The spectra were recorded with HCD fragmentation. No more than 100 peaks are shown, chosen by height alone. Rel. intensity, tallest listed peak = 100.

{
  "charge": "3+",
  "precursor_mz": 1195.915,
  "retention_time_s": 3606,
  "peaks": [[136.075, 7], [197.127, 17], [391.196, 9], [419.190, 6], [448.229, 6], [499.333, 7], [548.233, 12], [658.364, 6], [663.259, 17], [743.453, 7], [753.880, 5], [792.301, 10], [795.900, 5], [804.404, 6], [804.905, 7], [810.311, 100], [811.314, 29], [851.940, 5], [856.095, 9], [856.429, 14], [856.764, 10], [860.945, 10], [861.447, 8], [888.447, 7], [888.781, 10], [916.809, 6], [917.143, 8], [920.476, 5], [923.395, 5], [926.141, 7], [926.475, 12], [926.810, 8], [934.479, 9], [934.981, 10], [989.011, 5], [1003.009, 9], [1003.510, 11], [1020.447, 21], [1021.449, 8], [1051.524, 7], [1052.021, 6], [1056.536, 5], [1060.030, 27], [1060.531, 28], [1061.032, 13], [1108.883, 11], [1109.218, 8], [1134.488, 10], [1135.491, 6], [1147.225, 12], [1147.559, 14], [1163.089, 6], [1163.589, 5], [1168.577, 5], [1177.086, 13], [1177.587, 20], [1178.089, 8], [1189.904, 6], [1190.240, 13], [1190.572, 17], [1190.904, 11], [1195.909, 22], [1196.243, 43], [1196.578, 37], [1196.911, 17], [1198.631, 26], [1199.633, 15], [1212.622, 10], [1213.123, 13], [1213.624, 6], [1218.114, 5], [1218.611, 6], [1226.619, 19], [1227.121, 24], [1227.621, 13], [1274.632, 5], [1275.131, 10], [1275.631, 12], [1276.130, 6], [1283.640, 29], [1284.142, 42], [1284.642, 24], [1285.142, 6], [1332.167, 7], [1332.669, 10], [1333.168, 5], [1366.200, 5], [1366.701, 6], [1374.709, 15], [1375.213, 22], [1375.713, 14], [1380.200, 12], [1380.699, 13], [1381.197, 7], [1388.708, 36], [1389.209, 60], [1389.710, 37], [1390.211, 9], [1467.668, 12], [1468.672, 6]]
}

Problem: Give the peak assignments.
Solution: 810.311 = y7 | 923.395 = y8 | 1020.447 = y9 | 1134.488 = y10 | 1467.668 = y13 | 499.333 = b4 | 743.453 = b6 | 1198.631 = b10 | 753.880 = b13^2 | 804.404 = b14^2 | 860.945 = b15^2 | 934.479 = b16^2 | 1003.009 = b17^2 | 1060.030 = b18^2 | 1177.086 = b20^2 | 1226.619 = b21^2 | 1283.640 = b22^2 | 1332.167 = b23^2 | 1388.708 = b24^2 | 792.301 = y7-18 | 851.940 = b15-18^2 | 1051.524 = b18-17^2 | 1168.577 = b20-17^2 | 1218.114 = b21-17^2 | 1274.632 = b22-18^2 | 1275.131 = b22-17^2 | 1380.200 = b24-17^2 | 1189.904 = p-18^3 | 1195.909 = p^3 | 419.190 = int. PTGY | 448.229 = int. NPHV | 548.233 = int. PTGYE | 658.364 = int. PHVNPL | 663.259 = int. PTGYED | 136.075 = Y immonium | 804.905 = b14^2 M+1 | 811.314 = y7 M+1 | 861.447 = b15^2 M+1 | 934.981 = b16^2 M+1 | 1003.510 = b17^2 M+1 | 1021.449 = y9 M+1 | 1052.021 = b18-17^2 M+1 | 1060.531 = b18^2 M+1 | 1061.032 = b18^2 M+2 | 1135.491 = y10 M+1 | 1177.587 = b20^2 M+1 | 1178.089 = b20^2 M+2 | 1190.240 = p-18^3 M+1 | 1190.572 = p-18^3 M+2 | 1190.904 = p-18^3 M+3 | 1196.243 = p^3 M+1 | 1196.578 = p^3 M+2 | 1196.911 = p^3 M+3 | 1199.633 = b10 M+1 | 1218.611 = b21-17^2 M+1 | 1227.121 = b21^2 M+1 | 1227.621 = b21^2 M+2 | 1275.631 = b22-17^2 M+1 | 1276.130 = b22-17^2 M+2 | 1284.142 = b22^2 M+1 | 1284.642 = b22^2 M+2 | 1285.142 = b22^2 M+3 | 1332.669 = b23^2 M+1 | 1333.168 = b23^2 M+2 | 1380.699 = b24-17^2 M+1 | 1381.197 = b24-17^2 M+2 | 1389.209 = b24^2 M+1 | 1389.710 = b24^2 M+2 | 1390.211 = b24^2 M+3 | 1468.672 = y13 M+1

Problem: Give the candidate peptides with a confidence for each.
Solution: IRTKPFPWGDGNHTLFHNPHVNPLPTGYEDE (confidence 0.99)

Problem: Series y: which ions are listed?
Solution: y7, y8, y9, y10 and y13.

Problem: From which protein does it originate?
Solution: Cytochrome c oxidase subunit 6A1, mitochondrial (COX6A1, P12074), residues 79 to 109.

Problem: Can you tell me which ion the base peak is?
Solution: That's y7 at m/z 810.311, in other words the last 7 residues (PTGYEDE), charge 1+.

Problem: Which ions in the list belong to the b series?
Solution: b4, b6, b10, b13, b14, b15, b16, b17, b18, b20, b21, b22, b23 and b24.